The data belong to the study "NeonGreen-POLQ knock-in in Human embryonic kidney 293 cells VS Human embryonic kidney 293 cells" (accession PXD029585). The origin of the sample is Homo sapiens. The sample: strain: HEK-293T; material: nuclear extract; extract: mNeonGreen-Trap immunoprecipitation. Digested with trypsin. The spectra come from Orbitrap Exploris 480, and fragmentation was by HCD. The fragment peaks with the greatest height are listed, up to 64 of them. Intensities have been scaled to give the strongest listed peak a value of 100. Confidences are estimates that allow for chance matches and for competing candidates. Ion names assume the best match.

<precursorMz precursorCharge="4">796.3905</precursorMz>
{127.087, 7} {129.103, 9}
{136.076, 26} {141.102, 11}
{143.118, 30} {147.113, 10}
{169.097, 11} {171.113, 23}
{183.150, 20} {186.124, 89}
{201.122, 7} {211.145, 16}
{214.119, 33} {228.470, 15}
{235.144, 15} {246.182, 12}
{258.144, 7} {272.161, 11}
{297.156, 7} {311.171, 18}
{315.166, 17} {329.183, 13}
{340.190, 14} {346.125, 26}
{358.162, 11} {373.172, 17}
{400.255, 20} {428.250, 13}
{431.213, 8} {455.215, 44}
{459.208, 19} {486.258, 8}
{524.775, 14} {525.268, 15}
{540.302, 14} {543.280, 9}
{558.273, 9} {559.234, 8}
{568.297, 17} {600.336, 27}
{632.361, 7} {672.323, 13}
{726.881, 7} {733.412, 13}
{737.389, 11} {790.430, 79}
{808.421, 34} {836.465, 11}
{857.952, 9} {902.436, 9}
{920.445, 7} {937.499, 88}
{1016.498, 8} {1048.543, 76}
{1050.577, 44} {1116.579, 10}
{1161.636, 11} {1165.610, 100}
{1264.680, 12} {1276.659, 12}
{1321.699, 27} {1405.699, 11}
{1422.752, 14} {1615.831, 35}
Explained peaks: 136.076: Imm-Y, 235.144: a2, 525.268: b4, 726.881: y13++, 1116.579: y21++
Sequences that fit:
1. YVYVWHCPQGPGLETPLVADTSGAYFRR [0.60]
2. other [0.40]
Observed mass: 3181.533 Da
Probably mixed in: NVTEDLVPIEDIPDVHPDLQK [z=3] - 147.113: y1, 214.119: b2, 315.166: b3, 559.234: b5, 600.336: y5, 672.323: b6, 737.389: y6, 836.465: y7, 1048.543: y9, 1276.659: y11, 1405.699: y12, 1615.831: y14